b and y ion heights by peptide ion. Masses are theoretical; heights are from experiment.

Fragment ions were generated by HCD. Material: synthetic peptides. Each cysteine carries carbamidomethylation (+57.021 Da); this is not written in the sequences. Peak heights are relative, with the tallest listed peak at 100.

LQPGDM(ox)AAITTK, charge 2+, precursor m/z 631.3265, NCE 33
147.113 21 y1
242.150 30 b2
248.160 8 y2
349.208 11 y3
462.292 5 y4
510.755 100 y10^2
511.251 45 b5
533.329 4 y5
604.366 5 y6
751.402 5 y7
866.429 3 y8
913.445 3 b9
923.450 10 y9
1020.503 59 y10
1115.540 2 b11

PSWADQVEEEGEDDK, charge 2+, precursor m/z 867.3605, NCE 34
147.113 28 y1
185.092 54 b2
262.140 62 y2
371.171 32 b3
377.167 37 y3
442.208 22 b4
506.209 12 y4
557.235 35 b5
563.231 78 y5
685.294 16 b6
692.273 52 y6
775.318 6 y13^2
784.362 9 b7
821.316 51 y7
913.405 4 b8
950.359 100 y8
1049.427 70 y9
1171.490 4 b10
1177.485 35 y10
1292.512 80 y11
1363.550 77 y12
1549.629 23 y13
1636.661 23 y14

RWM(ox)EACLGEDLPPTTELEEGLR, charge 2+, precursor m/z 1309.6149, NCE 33
175.119 31 y1
345.224 41 y3
474.267 39 y4
716.394 17 y6
1241.637 50 y11
1354.721 100 y12
1469.748 18 y13